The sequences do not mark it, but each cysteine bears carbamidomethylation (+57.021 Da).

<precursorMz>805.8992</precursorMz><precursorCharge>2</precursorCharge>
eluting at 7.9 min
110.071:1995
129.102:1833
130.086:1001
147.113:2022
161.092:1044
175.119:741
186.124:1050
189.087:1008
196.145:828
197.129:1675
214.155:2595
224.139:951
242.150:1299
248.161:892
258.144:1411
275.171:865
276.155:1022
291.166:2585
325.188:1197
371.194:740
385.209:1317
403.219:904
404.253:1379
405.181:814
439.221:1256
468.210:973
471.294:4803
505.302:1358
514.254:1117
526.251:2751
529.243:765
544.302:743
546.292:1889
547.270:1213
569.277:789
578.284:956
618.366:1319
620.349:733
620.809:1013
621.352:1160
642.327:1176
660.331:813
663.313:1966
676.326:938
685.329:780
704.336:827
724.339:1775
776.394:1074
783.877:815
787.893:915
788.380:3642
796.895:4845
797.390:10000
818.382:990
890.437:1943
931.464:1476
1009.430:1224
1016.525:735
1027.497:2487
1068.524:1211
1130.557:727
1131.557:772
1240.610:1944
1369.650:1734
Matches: {"QLEGGVHNLHSYEK": 0.99}
Molecular formula: C70H107N21O23
Calculated mass: 1609.7849 Da
Error: -0.6 ppm
Backbone bonds with an ion: 10 of 13
Specificity: one end was not made by the enzyme
Order not fixed by the main ion series: Q1-L2, G4-V6
Annotation:
immonium H 110.071
y1-H2O 129.102
y1-NH3 130.086
y1 147.113
a2 214.155
b2-H2O 224.139
b2 242.150
y2-H2O 258.144
y2 276.155
b3 371.194
y3 439.221
b5-NH3 468.210
y8++ 514.254
y4 526.251
b11-NH3++ 578.284
y11++ 620.809
y5 663.313
y12-H2O++ 676.326
y12++ 685.329
b7-NH3 704.336
b13-NH3++ 724.339
y6 776.394
precursor-H2O++ 796.895
precursor-NH3++ 797.390
b8-NH3 818.382
y7 890.437
b9-NH3 931.464
y8 1027.497
b10-NH3 1068.524
y11 1240.610
y12 1369.650

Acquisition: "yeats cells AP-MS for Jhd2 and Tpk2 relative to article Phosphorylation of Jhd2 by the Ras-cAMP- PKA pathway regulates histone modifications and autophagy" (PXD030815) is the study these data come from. Organism(s): Saccharomyces cerevisiae. The sample: material: affinity-purified protein complexes from cell lysate; medium: YPD rich medium; time: grown to OD600 1.0; extract: anti-FLAG or IgG bead affinity purification, on-bead trypsin digest. The enzyme used for digestion was trypsin. Spectra from Q Exactive HF, fragmentation method HCD.